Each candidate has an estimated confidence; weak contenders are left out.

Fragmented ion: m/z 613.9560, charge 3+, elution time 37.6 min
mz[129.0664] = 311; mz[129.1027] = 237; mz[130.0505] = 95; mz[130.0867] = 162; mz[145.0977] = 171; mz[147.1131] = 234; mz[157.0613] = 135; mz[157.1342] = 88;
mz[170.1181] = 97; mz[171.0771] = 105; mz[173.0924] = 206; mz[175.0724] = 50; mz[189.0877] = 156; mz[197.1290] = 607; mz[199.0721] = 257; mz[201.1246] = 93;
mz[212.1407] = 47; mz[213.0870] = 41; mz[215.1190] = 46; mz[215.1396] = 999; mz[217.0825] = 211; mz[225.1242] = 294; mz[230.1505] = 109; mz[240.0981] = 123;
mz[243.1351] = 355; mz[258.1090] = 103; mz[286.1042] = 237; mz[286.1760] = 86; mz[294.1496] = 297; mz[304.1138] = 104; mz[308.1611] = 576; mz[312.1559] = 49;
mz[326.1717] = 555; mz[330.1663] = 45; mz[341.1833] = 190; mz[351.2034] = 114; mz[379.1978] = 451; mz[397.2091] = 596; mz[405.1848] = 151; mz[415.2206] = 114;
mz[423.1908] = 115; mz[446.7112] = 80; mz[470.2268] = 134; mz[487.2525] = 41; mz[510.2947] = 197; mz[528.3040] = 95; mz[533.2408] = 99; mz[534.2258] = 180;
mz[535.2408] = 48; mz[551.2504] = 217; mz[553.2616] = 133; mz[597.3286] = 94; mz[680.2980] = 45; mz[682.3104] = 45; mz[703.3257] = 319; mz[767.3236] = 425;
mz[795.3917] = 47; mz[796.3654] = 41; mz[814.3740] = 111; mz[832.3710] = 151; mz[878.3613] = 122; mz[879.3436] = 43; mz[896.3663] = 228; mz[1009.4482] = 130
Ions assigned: y1-H2O+ 129.1027 | y1-NH3+ 130.0867 | internal TA-CO 145.0977 | y1+ 147.1131 | internal SS-H2O 157.0613 | internal TA 173.0924 | internal SS 175.0724 | internal SE-CO 189.0877 | internal SE-H2O 199.0721 | internal LS 201.1246 | a2+ 215.1396 | internal SE 217.0825 | b2-H2O+ 225.1242 | y2-CH4SO+ 230.1505 | internal EQ-H2O 240.0981 | b2+ 243.1351 | internal EQ 258.1090 | internal SSE-H2O 286.1042 | internal ITA 286.1760 | y2+ 294.1496 | internal SSE 304.1138 | internal SEI-H2O 312.1559 | b3-H2O+ 326.1717 | internal SEI 330.1663 | b4-H2O+ 397.2091 | y3-H2O+ 405.1848 | b4+ 415.2206 | y3+ 423.1908 | y4-CH4SO+ 487.2525 | b5-H2O+ 510.2947 | b5+ 528.3040 | y4-H2O+ 533.2408 | y4-NH3+ 534.2258 | y4+ 551.2504 | b6-H2O+ 597.3286 | y5+ 680.2980 | y6-CH4SO+ 703.3257 | y6+ 767.3236 | y7-CH4SO+ 832.3710 | y7-H2O+ 878.3613 | y7-NH3+ 879.3436 | y7+ 896.3663 | y8+ 1009.4482
Ranking:
1) EITALSSEIESEQEM[+15.9949]K: very high
Molecular formula: C75H126N18O33S
Explained intensity: 72%
Backbone bonds with an ion: 11 of 15
From protein: Butyrophilin subfamily 3 member A2 (BTN3A2, P78410)
Residues: 276-291

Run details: In terms of species, the sample is from Homo sapiens. The digest was prepared with trypsin. The technique used to fragment the peptides was HCD.